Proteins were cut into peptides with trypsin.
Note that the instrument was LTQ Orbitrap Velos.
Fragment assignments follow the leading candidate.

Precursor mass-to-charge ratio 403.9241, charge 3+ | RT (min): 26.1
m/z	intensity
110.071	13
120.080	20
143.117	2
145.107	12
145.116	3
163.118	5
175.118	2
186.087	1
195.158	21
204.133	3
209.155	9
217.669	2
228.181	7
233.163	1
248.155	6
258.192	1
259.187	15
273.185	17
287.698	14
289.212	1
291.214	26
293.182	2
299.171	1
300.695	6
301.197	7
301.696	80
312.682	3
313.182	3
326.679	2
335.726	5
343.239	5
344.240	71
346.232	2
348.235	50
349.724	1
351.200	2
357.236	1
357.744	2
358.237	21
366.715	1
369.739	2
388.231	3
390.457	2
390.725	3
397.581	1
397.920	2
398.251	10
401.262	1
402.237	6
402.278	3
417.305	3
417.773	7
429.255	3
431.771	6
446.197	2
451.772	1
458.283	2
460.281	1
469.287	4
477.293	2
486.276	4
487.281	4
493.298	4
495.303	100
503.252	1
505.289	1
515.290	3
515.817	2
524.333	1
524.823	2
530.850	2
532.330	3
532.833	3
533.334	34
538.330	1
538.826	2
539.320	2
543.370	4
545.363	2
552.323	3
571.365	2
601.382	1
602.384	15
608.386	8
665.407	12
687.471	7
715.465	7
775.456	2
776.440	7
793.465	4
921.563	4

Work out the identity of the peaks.
291.214 y1+ +K[iTRAQ4plex], 348.235 y2+ +G, 495.303 y3+ +F, 248.155 y3++, 608.386 y4+ +I, 665.407 y5+ +G, 793.465 y6+ +Q, 417.305 b1+ +[iTRAQ4plex]-K[iTRAQ4plex], 209.155 b1++, 545.363 b2+ +Q, 273.185 b2++, 602.384 b3+ +G, 301.696 b3++, 715.465 b4+ +I, 358.237 b4++, 431.771 b5++ +F, 460.281 b6++ +G, 477.293 y3-H2O+, 776.440 y6-NH3+, 293.182 b3-NH3++, 349.724 b4-NH3++, 451.772 b6-NH3++, 687.471 a4+, 397.920 precursor-H2O+++, 398.251 precursor-NH3+++, 186.087 internal QG, 299.171 internal QGI, 120.080 F immonium, 145.107 intact tag

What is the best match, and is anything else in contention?
1. [iTRAQ4plex]-K[iTRAQ4plex]QGIFGK[iTRAQ4plex] (very strong, 99%)

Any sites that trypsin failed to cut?
Missed cleavages: 1; C-terminal to K1.

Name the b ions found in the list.
b1, b2, b3, b4, b5 and b6.